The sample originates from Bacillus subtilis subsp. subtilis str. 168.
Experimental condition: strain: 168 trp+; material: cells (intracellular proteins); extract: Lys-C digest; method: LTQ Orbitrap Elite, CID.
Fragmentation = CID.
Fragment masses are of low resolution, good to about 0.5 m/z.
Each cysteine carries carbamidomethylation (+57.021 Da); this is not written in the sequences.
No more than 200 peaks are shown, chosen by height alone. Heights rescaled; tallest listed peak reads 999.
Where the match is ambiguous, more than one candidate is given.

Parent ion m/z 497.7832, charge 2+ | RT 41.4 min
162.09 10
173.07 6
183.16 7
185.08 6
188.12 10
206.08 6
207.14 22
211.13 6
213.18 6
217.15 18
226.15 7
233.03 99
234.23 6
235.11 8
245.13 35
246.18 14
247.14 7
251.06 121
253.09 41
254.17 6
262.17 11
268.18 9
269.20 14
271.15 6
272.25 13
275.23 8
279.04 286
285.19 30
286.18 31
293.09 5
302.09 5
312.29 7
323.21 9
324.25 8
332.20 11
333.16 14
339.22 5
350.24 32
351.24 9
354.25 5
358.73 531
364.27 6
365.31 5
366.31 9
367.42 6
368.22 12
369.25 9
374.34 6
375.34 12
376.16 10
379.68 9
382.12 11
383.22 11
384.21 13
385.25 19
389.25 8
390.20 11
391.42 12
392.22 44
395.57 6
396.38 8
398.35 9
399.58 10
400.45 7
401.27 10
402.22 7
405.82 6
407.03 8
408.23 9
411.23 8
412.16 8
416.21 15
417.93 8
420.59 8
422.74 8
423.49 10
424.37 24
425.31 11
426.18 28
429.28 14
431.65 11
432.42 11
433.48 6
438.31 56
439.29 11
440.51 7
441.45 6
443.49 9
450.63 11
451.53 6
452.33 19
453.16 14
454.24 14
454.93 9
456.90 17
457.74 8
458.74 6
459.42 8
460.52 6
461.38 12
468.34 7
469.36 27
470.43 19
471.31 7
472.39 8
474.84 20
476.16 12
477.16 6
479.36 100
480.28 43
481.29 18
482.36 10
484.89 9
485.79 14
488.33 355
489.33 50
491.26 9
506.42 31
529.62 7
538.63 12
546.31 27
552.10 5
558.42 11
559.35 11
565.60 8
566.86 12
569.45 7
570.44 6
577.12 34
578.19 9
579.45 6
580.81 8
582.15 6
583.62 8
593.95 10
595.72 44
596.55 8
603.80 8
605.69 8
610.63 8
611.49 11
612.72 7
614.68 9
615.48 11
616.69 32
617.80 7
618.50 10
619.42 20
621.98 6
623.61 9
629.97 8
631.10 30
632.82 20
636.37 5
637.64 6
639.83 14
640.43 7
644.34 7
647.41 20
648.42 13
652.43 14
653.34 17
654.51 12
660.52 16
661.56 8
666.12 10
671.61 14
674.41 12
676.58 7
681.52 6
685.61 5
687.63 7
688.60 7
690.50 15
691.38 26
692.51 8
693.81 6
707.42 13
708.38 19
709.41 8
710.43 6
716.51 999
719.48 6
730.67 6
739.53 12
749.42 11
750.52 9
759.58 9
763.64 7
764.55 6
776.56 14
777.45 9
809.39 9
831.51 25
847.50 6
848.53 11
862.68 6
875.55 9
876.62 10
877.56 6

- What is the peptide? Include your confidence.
  * YDPIFIVK, 99%

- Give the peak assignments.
  251.06 [a2+] | 279.04 [b2+] | 358.73 [y6++] | 488.33 [precursor-H2O++] | 506.42 [y4+] | 716.51 [y6+] | 831.51 [y7+]

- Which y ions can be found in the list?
  y4, y6 and y7.